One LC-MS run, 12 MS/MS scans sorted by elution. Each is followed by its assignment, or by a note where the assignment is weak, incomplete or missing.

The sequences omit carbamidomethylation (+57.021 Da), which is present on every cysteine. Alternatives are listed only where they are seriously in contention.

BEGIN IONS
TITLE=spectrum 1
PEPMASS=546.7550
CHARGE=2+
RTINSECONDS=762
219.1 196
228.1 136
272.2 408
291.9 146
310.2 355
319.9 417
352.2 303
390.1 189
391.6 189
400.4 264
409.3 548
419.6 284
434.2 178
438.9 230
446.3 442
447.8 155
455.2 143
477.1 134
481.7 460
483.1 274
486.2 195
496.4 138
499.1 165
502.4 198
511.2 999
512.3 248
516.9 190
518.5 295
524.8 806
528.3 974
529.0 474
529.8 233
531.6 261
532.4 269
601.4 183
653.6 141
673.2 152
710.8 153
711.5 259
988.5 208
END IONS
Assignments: nothing assigned
Peptide candidates: unknown
Observed mass: 1091.495 Da

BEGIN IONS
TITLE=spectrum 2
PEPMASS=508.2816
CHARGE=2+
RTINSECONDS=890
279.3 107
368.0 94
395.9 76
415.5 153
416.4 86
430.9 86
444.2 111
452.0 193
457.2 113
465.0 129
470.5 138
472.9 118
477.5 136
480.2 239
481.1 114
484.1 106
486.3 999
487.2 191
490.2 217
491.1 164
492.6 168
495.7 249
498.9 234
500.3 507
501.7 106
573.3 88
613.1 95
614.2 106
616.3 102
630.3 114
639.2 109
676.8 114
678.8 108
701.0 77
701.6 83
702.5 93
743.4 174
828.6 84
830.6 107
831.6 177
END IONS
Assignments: nothing assigned
Peptide candidates: not identified
Observed mass: 1014.549 Da

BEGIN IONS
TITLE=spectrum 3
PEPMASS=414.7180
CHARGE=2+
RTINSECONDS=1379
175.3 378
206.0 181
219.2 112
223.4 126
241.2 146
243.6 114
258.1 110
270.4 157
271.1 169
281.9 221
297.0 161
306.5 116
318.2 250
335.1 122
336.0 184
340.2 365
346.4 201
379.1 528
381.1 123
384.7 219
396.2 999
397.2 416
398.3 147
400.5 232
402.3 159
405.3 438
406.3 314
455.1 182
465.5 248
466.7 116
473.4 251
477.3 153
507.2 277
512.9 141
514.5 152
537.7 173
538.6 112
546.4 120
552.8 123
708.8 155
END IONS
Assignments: nothing assigned
Peptide candidates: not identified
Observed mass: 827.421 Da

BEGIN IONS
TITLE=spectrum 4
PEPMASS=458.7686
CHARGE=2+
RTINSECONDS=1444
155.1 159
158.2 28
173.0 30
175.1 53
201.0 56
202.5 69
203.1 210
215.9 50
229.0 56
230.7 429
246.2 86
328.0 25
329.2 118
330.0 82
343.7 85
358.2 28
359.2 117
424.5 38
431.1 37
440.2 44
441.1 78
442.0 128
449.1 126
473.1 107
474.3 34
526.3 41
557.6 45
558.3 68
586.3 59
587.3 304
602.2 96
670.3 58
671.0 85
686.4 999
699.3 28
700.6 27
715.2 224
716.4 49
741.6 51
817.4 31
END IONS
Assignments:
| m/z | ion |
|---|---|
| 175.1 | y1 |
| 246.2 | y2 |
| 359.2 | y3 |
| 587.3 | y5 |
| 686.4 | y6 |
| 343.7 | y6^2+ |
| 817.4 | y7 |
| 558.3 | b5 |
| 229.0 | y2-17 |
| 203.1 | a2 |
Peptide candidates:
- VMVEVIAR	90%
Mods: none; From protein: Zinc transport system substrate-binding protein (C8U37_10214, A0A2T5IQ09); Taxon: Trichococcus patagoniensis; Observed mass: 915.523 Da; Residues the ladder does not order: E4-V5

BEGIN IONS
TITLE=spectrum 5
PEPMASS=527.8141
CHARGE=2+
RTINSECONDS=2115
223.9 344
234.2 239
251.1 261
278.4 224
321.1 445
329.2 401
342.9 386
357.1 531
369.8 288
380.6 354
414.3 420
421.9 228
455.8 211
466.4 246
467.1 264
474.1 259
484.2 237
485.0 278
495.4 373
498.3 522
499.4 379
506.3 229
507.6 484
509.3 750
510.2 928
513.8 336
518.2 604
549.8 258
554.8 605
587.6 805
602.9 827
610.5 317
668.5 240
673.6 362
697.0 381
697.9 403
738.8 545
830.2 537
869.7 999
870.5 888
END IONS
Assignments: nothing assigned
Peptide candidates: no confident match
Observed mass: 1053.614 Da

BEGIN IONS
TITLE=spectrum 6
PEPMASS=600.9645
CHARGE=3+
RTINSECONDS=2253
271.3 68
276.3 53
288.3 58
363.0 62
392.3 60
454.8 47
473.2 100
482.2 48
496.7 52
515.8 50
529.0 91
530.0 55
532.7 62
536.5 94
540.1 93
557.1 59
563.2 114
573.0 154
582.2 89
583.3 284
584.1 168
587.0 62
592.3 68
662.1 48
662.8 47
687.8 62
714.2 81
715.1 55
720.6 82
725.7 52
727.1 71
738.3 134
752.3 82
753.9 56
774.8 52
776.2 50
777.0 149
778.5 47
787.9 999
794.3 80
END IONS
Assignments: nothing assigned
Peptide candidates: unidentified
Observed mass: 1799.872 Da

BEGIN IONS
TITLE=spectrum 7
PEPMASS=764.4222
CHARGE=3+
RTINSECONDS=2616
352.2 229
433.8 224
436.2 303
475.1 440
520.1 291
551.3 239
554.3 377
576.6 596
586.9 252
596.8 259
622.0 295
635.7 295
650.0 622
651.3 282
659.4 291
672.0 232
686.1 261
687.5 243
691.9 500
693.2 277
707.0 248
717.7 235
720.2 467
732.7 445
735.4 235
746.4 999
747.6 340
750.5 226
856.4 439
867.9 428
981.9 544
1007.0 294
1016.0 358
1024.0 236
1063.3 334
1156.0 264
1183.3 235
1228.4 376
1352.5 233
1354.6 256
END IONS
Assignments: nothing assigned
Peptide candidates: no reliable match
Observed mass: 2290.245 Da

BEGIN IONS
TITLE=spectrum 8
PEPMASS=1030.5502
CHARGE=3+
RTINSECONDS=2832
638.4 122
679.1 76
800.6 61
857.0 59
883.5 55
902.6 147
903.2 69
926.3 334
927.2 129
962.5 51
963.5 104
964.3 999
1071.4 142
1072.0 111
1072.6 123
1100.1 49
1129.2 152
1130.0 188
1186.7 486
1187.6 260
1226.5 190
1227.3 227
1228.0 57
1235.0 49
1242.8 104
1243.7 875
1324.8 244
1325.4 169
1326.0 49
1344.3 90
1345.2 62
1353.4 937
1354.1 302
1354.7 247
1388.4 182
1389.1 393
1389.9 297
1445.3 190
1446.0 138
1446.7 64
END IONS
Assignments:
| m/z | ion |
|---|---|
| 638.4 | y6 |
| 679.1 | y12^2+ |
| 800.6 | y14^2+ |
| 857.0 | y15^2+ |
| 1071.4 | y19^2+ |
| 1129.2 | y20^2+ |
| 1186.7 | y21^2+ |
| 1324.8 | y23^2+ |
| 883.5 | y23^3+ |
| 1353.4 | y24^2+ |
| 902.6 | y24^3+ |
| 1389.1 | y25^2+ |
| 926.3 | y25^3+ |
| 1445.3 | y26^2+ |
| 964.3 | y26^3+ |
| 1226.5 | b22^2+ |
| 1344.3 | y24-18^2+ |
Peptide candidates:
- SILAGYLDDSTQILKDRFATQDYGVATK	90%
Mods: none; From protein: Amino acid ABC transporter substrate-binding protein (PAAT family) (C8U37_11425, A0A2T5IHG3); Taxon: Trichococcus patagoniensis; Observed mass: 3088.629 Da; Residues the ladder does not order: S1-I2, Y6-L7, S10-I13, K15-D16, R17-D22, Y23-K28

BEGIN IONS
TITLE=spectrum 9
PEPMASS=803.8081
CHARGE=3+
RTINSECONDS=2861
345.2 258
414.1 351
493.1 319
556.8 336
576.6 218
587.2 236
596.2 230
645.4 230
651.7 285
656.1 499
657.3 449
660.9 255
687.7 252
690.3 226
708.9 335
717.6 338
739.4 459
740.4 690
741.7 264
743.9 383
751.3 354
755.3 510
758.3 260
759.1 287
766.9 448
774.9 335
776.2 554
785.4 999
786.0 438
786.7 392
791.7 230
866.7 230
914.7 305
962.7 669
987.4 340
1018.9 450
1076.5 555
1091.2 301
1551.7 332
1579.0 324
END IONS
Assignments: nothing assigned
Peptide candidates: no reliable match
Observed mass: 2408.402 Da

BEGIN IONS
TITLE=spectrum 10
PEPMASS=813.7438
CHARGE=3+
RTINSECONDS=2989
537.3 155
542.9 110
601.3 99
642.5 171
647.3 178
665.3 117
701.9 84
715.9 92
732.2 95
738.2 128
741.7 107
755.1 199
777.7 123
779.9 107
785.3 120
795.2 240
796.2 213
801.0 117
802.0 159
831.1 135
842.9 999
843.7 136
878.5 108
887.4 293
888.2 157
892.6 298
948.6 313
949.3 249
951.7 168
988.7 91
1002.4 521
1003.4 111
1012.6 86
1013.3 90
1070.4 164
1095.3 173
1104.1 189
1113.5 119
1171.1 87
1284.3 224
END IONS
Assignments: nothing assigned
Peptide candidates: unassigned
Observed mass: 2438.210 Da

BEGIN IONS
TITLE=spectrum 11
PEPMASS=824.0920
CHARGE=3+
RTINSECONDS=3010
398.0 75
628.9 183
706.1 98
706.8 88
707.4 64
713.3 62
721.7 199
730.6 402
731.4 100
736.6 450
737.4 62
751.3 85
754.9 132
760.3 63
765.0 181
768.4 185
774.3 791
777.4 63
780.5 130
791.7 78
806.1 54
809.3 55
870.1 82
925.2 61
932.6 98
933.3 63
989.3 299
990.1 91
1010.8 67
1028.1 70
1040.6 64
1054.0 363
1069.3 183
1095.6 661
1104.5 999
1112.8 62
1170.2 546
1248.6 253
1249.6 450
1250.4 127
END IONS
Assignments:
| m/z | ion |
|---|---|
| 628.9 | b12^2+ |
| 721.7 | b14^2+ |
| 933.3 | b18^2+ |
| 989.3 | b19^2+ |
| 1054.0 | b20^2+ |
| 1104.5 | b21^2+ |
| 1170.2 | b22^2+ |
| 780.5 | b22^3+ |
| 760.3 | y7-18 |
| 1095.6 | b21-18^2+ |
Peptide candidates:
- GKLTNKDVAESIGESYTAIETML	90%
Mods: none; From protein: Alanine dehydrogenase (C8U37_10420, A0A2T5INL8); Taxon: Trichococcus patagoniensis; Observed mass: 2469.254 Da; Residues the ladder does not order: G1-I12, G13-E14, S15-A18

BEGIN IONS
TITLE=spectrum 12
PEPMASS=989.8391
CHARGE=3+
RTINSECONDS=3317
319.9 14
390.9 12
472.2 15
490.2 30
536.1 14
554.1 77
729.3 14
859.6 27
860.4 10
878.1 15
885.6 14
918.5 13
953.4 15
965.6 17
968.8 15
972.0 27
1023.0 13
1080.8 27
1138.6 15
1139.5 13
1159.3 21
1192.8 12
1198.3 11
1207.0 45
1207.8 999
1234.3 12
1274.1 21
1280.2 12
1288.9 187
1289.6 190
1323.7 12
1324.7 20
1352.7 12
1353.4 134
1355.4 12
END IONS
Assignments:
| m/z | ion |
|---|---|
| 1159.3 | y21^2+ |
| 1207.8 | y22^2+ |
| 1289.6 | y23^2+ |
| 1324.7 | y24^2+ |
| 1353.4 | y25^2+ |
| 554.1 | b5 |
Peptide candidates:
- DM(+15.99)GAYPSANAAFLLNLGLETLPVRM(+15.99)DR	90%
Mods: oxidation on M2 and oxidation on M25; From protein: O-acetylhomoserine (Thiol)-lyase (C8U37_101176, A0A2T5IR78); Taxon: Trichococcus patagoniensis; Observed mass: 2966.495 Da; Residues the ladder does not order: D1-M2, S7-R27

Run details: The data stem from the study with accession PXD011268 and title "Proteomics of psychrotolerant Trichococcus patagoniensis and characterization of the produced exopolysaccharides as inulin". The sample originates from Trichococcus patagoniensis. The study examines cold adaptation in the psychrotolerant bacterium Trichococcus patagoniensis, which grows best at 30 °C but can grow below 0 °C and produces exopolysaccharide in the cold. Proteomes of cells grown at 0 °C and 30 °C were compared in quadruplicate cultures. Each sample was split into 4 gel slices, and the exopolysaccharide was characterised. The sample: strain: DSM 18806T; material: cells; treatment: growth at 0 °C; extract: French press lysate, in-gel tryptic digest; fraction: gel slice c. The sample was digested using trypsin. The fragmentation method was CID, and the measurements were made on LTQ Orbitrap. Expect fragment mass errors of up to 0.5 m/z.